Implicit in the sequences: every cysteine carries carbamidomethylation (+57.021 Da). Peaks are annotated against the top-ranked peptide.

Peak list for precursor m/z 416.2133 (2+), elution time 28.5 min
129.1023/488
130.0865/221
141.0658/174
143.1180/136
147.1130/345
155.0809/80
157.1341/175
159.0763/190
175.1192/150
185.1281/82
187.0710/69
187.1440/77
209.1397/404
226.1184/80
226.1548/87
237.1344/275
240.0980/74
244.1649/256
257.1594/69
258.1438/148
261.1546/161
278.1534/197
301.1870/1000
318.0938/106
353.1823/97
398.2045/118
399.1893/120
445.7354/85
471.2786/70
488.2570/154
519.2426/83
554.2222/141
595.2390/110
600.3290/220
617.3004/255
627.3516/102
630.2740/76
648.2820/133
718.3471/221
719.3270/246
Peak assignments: 147.11: y1+ +K | 244.16: y2+ +P | 129.10: y1-H2O+ | 130.09: y1-NH3+ | 226.15: y2-H2O+ | 226.12: b2-H2O+
Ranking:
  KDQESPK - 70%
Precursor neutral mass: 830.412 Da

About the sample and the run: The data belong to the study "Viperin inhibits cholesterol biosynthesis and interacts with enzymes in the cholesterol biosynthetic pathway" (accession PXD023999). Biological source: Homo sapiens. Experimental condition: strain: HEK293T; material: cells; genotype: 3x-FLAG empty vector; treatment: anti-FLAG pull-down; extract: anti-FLAG immunoprecipitation. The proteins were cleaved with trypsin. Mass spectrometer: Orbitrap Fusion. Fragmentation method: HCD.